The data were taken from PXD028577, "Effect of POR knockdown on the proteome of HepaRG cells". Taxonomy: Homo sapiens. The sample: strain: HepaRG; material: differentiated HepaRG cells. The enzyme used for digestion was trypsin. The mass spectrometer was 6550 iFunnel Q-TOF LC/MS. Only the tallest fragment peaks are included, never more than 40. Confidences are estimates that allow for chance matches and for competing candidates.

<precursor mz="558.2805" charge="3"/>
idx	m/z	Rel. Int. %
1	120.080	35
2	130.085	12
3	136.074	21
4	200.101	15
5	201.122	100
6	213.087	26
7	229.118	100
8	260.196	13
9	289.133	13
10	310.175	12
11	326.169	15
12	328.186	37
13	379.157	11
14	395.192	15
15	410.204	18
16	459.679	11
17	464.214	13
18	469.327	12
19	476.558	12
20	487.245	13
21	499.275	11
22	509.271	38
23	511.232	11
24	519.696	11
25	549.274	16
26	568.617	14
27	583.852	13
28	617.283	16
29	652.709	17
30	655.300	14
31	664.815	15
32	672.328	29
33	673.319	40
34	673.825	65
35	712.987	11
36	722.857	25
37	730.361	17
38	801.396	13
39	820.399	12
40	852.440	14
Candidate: DLVPDLSNFYAQYK [0.90]
Modified residues: none | Chemical formula: C78H113N17O24 | Intensity explained: 68% | Backbone bonds with an ion: 6 of 13 | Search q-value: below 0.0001 | From protein: Succinate dehydrogenase [ubiquinone] iron-sulfur subunit, mitochondrial (SDHB, P21912) | Protein positions: 138-151 | Measured neutral mass: 1671.820 Da | Order not fixed by the main ion series: D1-L2, P4-N8, A11-Q12, Y13-K14
Peak labels:
a2: 201.122
b2: 229.118
y11 2+ isotope: 673.825
y11 2+: 673.319
y4: 509.271
b3: 328.186
F immonium: 120.080
y5: 672.328
internal PD: 213.087
y12 2+: 722.857
Y immonium: 136.074
y6 2+: 410.204
internal PDL: 326.169
y11-NH3 2+: 664.815
internal AQ: 200.101
y5-NH3: 655.300
y1-NH3: 130.085
y2: 310.175